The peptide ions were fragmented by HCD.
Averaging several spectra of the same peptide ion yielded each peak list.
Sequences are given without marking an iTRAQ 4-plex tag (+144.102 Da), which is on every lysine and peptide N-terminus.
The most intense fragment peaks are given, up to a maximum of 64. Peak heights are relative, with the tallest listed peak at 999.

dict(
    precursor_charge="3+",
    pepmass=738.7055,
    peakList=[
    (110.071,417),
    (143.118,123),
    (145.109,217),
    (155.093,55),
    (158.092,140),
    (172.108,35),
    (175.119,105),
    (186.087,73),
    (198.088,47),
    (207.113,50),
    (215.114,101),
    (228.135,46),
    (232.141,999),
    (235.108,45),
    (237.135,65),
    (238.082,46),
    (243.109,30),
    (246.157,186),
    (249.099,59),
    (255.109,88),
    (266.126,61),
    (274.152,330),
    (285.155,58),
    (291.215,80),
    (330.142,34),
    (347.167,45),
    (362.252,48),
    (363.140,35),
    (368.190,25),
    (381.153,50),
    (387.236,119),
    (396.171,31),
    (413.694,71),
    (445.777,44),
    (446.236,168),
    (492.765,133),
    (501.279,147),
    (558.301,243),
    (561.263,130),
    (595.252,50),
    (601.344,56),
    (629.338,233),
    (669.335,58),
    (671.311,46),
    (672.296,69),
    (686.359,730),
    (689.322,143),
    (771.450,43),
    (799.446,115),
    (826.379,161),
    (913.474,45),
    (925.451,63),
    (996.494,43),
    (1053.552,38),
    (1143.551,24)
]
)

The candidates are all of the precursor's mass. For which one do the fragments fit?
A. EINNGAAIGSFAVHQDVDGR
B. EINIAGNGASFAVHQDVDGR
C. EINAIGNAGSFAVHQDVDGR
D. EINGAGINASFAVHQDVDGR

Best fit: D

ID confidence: very strong, 99%
Assignments: 110.071 -> immonium H | 145.109 -> intact tag | 158.092 -> y1-NH3+ | 175.119 -> y1+ | 186.087 -> int(NA) | 207.113 -> int(SF-CO) | 215.114 -> y2-NH3+ | 228.135 -> int(IN) | 232.141 -> y2+ | 235.108 -> int(SF) | 237.135 -> int(VH) | 243.109 -> int(NGA) | 246.157 -> a1+ | 266.126 -> int(HQ) | 274.152 -> b1+ | 285.155 -> int(ING) | 330.142 -> y3-NH3+ | 347.167 -> y3+ | 381.153 -> int(HQD) | 387.236 -> b2+ | 413.694 -> y7++ | 446.236 -> y4+ | 501.279 -> b3+ | 558.301 -> b4+ | 561.263 -> y5+ | 601.344 -> a5+ | 629.338 -> b5+ | 669.335 -> b6-NH3+ | 671.311 -> y6-H2O+ | 672.296 -> y6-NH3+ | 686.359 -> b6+ | 689.322 -> y6+ | 771.450 -> a7+ | 799.446 -> b7+ | 826.379 -> y7+ | 925.451 -> y8+ | 996.494 -> y9+ | 1053.552 -> b10-H2O+ | 1143.551 -> y10+